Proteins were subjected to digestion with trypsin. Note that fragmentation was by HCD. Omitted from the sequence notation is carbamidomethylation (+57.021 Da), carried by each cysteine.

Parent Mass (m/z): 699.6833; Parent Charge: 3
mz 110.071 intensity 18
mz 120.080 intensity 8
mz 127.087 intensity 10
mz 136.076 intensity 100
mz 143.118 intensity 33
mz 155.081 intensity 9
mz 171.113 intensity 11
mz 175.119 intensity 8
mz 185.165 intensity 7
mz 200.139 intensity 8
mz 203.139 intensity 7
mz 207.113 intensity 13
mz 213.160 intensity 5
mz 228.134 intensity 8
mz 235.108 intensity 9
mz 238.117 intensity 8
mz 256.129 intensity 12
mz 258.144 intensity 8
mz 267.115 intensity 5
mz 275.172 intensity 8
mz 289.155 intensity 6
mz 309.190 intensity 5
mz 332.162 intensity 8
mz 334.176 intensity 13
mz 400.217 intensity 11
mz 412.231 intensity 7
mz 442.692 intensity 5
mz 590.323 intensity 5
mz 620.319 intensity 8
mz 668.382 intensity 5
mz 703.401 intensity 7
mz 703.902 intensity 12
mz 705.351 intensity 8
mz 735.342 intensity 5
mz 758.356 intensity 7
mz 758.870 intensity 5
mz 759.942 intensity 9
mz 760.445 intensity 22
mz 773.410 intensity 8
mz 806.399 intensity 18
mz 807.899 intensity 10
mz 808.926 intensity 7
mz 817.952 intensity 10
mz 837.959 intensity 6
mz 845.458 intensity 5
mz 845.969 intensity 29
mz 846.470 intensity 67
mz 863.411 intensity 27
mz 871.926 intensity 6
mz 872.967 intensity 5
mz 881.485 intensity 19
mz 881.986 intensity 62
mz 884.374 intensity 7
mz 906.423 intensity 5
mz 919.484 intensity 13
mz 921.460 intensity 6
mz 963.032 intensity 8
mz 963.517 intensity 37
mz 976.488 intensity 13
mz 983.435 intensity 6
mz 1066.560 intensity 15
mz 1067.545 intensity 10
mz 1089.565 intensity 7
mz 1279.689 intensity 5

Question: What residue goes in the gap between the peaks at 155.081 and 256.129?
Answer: Gap 101.048: threonine (T), residue mass 101.048.

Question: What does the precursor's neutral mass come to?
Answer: From (m/z − 1.00728) × 3 we get 2096.028 Da.

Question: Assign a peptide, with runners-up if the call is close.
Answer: GPTVQVSSDHLIQDMNLSR
Confidence: very high

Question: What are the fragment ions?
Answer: Imm-H 110.071 | a2 127.087 | b2 155.081 | y1 175.119 | a3 228.134 | b3-H2O 238.117 | b3 256.129 | y5 620.319 | y6 735.342 | y13(2+) 758.356 | y14(2+) 807.899 | y7 863.411 | y15(2+) 871.926 | y16(2+) 921.460 | y8 976.488 | y9 1089.565

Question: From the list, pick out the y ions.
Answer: y1, y5, y6, y7, y8, y9, y13, y14, y15 and y16.

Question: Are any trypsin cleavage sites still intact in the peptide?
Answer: None were missed.